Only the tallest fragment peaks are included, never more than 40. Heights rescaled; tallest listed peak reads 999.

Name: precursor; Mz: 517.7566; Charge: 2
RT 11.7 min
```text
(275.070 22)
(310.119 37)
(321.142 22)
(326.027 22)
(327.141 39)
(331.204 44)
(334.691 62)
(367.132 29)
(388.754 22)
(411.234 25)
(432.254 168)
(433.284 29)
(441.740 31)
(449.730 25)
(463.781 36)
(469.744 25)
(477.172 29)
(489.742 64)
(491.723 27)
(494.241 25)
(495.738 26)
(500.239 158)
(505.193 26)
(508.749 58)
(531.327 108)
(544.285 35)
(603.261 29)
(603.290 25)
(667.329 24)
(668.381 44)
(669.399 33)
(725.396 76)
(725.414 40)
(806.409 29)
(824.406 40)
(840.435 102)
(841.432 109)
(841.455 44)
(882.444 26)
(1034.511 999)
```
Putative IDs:
* GHDGHVTGVR (confidence 99%)
Formula: C42H67N17O14
Explained intensity: 65%
Bonds covered: 6 of 9
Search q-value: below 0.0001
Species: Caulobacter vibrioides
Precursor neutral mass: 1033.499 Da
Fragment matches:
```text
(275.070 22) ?
(310.119 37) b3
(321.142 22) ?
(326.027 22) ?
(327.141 39) ?
(331.204 44) y3
(334.691 62) y6(2+)
(367.132 29) b4
(388.754 22) ?
(411.234 25) ?
(432.254 168) y4
(433.284 29) ?
(441.740 31) ?
(449.730 25) ?
(463.781 36) ?
(469.744 25) ?
(477.172 29) ?
(489.742 64) ?
(491.723 27) ?
(494.241 25) ?
(495.738 26) ?
(500.239 158) ?
(505.193 26) ?
(508.749 58) p-H2O(2+)
(531.327 108) y5
(544.285 35) ?
(603.261 29) b6
(603.290 25) ?
(667.329 24) ?
(668.381 44) y6
(669.399 33) ?
(725.396 76) ?
(725.414 40) y7
(806.409 29) ?
(824.406 40) ?
(840.435 102) y8
(841.432 109) y8 iso1
(841.455 44) ?
(882.444 26) ?
(1034.511 999) p
```

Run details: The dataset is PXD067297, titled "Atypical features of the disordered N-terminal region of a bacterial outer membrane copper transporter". Material from Caulobacter vibrioides NA1000 was analysed. Sample conditions: strain: NA1000; medium: PYE. Digestion: trypsin. Acquired on timsTOF Pro.